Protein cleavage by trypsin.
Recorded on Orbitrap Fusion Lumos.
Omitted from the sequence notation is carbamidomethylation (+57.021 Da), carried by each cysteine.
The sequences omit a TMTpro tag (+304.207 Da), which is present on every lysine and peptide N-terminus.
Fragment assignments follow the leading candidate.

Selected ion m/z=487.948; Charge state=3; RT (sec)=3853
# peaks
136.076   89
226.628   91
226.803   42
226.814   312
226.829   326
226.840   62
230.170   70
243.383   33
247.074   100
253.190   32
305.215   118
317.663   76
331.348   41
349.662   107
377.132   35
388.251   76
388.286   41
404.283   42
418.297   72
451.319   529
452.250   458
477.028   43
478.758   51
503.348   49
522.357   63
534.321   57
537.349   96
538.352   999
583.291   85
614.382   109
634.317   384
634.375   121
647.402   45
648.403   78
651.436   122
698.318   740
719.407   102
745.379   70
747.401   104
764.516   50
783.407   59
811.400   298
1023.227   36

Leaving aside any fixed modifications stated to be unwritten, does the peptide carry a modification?
Yes, namely oxidation on M1.

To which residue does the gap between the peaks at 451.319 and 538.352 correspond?
The two peaks differ by 87.033; this matches serine (S), residue mass 87.032.

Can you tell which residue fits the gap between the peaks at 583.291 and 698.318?
Here the gap is 115.027, a match for aspartate (D) with its residue mass of 115.027.

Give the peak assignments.
451.319	y1 +K
538.352	y2 +S
651.436	y3 +I
764.516	y4 +L
452.250	b1 +M(ox)
583.291	b2 +M
698.318	b3 +D
811.400	b4 +L
634.317	b3-CH4SO
747.401	b4-CH4SO
783.407	a4
247.074	int(MD)
305.215	cleaved tag

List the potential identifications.
M(ox)MDLISK
Confidence in the match: 0.99
Other possibilities: none found